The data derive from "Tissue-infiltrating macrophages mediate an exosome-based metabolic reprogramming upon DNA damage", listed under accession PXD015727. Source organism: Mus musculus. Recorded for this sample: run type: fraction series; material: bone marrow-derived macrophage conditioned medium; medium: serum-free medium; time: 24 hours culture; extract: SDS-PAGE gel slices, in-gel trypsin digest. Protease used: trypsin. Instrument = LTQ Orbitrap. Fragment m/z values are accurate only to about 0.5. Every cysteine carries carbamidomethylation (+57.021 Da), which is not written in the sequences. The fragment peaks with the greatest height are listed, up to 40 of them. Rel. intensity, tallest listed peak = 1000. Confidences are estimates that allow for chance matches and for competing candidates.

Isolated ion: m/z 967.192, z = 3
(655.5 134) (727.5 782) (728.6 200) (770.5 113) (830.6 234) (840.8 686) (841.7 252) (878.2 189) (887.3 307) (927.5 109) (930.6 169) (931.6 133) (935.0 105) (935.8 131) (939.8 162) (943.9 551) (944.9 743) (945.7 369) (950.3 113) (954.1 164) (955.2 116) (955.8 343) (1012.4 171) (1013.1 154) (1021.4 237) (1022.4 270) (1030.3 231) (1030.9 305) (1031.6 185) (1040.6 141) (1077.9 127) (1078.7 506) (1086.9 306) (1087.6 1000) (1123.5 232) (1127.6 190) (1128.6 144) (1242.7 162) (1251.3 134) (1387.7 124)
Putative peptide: LQGATCSNNKLSLSNAISTVLPLTQLR, probability 90%
Modifications: only the fixed ones
Calculated mass: 2898.5597 Da
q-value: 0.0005
Order not fixed by the main ion series: L1-L13, S14-A16, P22-T24, Q25-R27
Explained peaks: 727.5 [y6]; 840.8 [y7]; 939.8 [y8]; 1040.6 [y9]; 1127.6 [y10]; 1387.7 [b13]; 830.6 [b16++]; 887.3 [b17++]; 930.6 [b18++]; 1030.9 [b20++]; 1087.6 [b21++]; 1242.7 [b24++]; 878.2 [b17-H2O++]; 728.6 [y6 iso1]; 841.7 [y7 iso1]; 1128.6 [y10 iso1]